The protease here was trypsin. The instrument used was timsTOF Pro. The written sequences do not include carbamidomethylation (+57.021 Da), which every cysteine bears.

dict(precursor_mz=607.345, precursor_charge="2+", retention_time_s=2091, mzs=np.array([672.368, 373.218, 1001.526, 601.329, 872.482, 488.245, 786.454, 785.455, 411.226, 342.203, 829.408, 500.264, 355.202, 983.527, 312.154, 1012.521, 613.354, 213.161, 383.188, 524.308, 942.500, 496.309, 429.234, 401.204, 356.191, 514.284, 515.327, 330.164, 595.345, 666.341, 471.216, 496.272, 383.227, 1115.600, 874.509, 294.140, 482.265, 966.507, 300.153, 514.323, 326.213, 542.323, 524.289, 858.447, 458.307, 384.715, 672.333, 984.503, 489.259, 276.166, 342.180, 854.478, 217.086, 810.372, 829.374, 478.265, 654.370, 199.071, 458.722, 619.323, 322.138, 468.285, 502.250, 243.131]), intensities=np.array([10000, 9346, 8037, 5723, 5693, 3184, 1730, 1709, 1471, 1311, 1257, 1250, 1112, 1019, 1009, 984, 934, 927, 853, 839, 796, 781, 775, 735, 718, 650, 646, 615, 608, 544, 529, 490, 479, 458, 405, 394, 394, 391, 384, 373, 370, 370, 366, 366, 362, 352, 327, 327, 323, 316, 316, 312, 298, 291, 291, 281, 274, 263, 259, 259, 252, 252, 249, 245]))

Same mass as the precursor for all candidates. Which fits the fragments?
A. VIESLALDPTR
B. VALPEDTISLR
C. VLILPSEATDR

Result: A, VIESLALDPTR.

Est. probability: 0.99
Assignments: 276.166 (y2), 373.218 (y3), 488.245 (y4), 601.329 (y5), 672.368 (y6), 785.455 (y7), 872.482 (y8), 1001.526 (y9), 213.161 (b2), 342.203 (b3), 429.234 (b4), 542.323 (b5), 613.354 (b6), 356.191 (y3-NH3), 471.216 (y4-NH3), 384.715 (y7-NH3^2), 854.478 (y8-H2O), 984.503 (y9-NH3), 411.226 (b4-H2O), 524.308 (b5-H2O), 595.345 (b6-H2O), 514.323 (a5), 300.153 (int(ALD)), 312.154 (int(IES-H2O)), 330.164 (int(IES)), 401.204 (int(ESLA)), 786.454 (y7 isotope)